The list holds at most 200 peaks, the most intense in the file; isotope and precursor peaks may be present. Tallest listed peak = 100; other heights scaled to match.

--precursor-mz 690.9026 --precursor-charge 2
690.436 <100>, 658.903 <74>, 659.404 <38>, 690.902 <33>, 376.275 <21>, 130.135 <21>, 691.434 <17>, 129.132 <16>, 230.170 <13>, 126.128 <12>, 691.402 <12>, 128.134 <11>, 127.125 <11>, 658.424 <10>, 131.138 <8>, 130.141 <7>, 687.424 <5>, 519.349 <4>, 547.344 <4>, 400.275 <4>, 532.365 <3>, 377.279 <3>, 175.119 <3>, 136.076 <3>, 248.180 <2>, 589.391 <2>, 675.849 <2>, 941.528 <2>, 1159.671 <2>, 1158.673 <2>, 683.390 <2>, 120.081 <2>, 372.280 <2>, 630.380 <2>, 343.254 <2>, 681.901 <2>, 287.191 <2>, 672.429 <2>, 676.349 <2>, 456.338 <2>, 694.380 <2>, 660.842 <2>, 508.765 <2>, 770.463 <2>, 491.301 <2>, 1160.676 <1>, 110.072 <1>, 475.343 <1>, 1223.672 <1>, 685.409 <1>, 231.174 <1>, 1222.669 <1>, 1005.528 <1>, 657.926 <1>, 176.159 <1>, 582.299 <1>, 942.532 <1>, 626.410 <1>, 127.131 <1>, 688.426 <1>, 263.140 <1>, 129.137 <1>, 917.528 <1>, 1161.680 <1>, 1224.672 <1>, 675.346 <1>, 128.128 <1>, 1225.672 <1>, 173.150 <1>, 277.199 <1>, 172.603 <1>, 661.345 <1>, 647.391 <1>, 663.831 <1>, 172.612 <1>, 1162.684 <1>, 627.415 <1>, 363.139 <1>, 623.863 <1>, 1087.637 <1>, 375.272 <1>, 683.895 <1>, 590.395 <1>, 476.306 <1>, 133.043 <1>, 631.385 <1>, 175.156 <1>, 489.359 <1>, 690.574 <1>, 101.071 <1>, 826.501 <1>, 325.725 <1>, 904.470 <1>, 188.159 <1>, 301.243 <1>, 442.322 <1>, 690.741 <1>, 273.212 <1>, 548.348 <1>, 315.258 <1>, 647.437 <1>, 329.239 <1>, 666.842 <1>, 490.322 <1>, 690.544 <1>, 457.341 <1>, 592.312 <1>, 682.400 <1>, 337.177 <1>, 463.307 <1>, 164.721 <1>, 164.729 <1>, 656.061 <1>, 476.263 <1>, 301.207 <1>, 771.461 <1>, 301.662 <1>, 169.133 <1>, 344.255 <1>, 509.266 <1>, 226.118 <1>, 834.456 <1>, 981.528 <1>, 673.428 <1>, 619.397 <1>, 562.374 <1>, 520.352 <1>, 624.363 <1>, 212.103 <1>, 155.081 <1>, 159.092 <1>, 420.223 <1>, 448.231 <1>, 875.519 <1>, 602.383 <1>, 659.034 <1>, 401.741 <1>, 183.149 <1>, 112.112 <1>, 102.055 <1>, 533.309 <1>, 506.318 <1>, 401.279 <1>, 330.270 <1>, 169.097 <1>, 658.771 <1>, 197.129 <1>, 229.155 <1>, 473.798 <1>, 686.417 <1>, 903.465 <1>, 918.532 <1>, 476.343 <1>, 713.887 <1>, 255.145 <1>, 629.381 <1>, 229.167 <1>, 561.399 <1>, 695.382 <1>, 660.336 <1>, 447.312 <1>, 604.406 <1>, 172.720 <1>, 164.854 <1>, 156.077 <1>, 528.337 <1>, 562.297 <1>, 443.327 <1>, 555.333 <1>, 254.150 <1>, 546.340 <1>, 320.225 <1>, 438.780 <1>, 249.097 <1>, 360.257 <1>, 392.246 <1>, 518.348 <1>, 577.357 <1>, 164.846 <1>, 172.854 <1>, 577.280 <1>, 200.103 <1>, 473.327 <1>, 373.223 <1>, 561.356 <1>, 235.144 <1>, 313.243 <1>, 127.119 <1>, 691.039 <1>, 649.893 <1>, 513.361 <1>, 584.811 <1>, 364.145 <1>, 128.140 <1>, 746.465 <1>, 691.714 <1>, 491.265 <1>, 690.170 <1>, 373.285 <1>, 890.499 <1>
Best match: [+229.1629]-GLFM[+15.9949]PVDK[+229.1629] (99%)
Molecular formula: C58[13C]8H107N11[15N]2O16S
Theoretical neutral mass: 1379.7889 Da
Precursor error: +1.3 ppm
Matched intensity: 58%
Cleavages seen: 6 of 7
From protein: DUF47 family protein (DQK91_16095, A0A6P1ZH52)
Species: Oceanidesulfovibrio marinus
Observed mass: 1379.791 Da
Assigned peaks: 120.081: immonium F; 126.128: reporter; 127.119: reporter; 127.125: reporter; 127.131: reporter; 128.128: reporter; 128.134: reporter; 128.140: reporter; 129.132: reporter; 129.137: reporter; 130.135: reporter; 130.141: reporter; 131.138: reporter; 230.170: intact tag; 231.174: intact tag 13C; 287.191: b(1); 372.280: a(2); 373.285: a(2) 13C; 376.275: y(1); 377.279: y(1) 13C; 400.275: b(2); 401.279: b(2) 13C; 491.265: y(6)²⁺; 491.301: y(2); 519.349: a(3); 520.352: a(3) 13C; 547.344: b(3); 548.348: b(3) 13C; 630.380: b(4)-CH4SO; 631.385: b(4)-CH4SO 13C; 658.903: precursor-CH4SO²⁺; 659.404: precursor-CH4SO²⁺ 13C; 681.901: precursor-H2O²⁺; 682.400: precursor-H2O²⁺ 13C; 687.424: y(4); 688.426: y(4) 13C; 690.902: precursor²⁺; 691.402: precursor²⁺ 13C; 694.380: b(4); 695.382: b(4) 13C; 770.463: y(5)-CH4SO; 771.461: y(5)-CH4SO 13C; 826.501: b(6)-CH4SO; 834.456: y(5); 890.499: b(6); 917.528: y(6)-CH4SO; 918.532: y(6)-CH4SO 13C; 941.528: b(7)-CH4SO; 942.532: b(7)-CH4SO 13C; 981.528: y(6); 1005.528: b(7)

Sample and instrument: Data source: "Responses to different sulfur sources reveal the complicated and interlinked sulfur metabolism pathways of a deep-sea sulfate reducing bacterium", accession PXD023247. The sample is from Oceanidesulfovibrio marinus. Sample conditions: run type: fraction series; strain: CS1; material: cells. Cleaved with trypsin. The spectra come from Q Exactive Plus, and fragmentation was by HCD.